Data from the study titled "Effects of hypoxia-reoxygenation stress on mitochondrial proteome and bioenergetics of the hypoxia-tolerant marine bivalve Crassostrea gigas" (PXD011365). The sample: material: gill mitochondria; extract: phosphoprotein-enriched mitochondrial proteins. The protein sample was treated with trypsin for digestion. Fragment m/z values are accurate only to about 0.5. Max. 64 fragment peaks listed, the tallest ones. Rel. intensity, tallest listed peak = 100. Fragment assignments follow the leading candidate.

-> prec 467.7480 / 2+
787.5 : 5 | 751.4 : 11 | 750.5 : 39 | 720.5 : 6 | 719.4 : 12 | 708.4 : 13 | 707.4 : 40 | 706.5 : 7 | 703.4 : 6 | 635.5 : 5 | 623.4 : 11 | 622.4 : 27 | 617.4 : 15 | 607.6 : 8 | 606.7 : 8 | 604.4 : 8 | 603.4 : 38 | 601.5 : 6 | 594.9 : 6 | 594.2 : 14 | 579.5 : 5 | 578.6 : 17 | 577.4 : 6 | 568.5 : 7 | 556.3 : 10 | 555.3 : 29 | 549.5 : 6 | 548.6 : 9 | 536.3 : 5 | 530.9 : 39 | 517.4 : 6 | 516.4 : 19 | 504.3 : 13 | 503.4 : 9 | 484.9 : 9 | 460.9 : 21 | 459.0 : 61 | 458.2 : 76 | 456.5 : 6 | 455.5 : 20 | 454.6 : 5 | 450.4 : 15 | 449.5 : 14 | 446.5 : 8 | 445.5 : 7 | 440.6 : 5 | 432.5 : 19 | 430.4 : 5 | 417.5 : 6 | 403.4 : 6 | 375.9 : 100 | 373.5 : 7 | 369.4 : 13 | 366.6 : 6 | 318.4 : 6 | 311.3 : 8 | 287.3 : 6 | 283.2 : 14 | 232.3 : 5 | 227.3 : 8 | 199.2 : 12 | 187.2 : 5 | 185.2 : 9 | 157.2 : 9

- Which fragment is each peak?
  232.3 -> y2 +GR, 369.4 -> y3 +H, 516.4 -> y4 +F, 603.4 -> y5 +S, 750.5 -> y6 +F, 375.9 -> y6 2+, 432.5 -> y7 2+ +L, 185.2 -> b2 +AL, 703.4 -> b6, 157.2 -> a2 or y1-H2O, 517.4 -> y4 isotope, 604.4 -> y5 isotope, 751.4 -> y6 isotope

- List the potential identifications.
  ALFSFHGR, very strong

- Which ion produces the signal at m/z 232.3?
  It is y2 at m/z 232.3: the last 2 residues (GR), charge 1+.

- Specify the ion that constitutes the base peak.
  The signal at m/z 375.9 is annotated y6 2+: the last 6 residues (FSFHGR), charge 2+.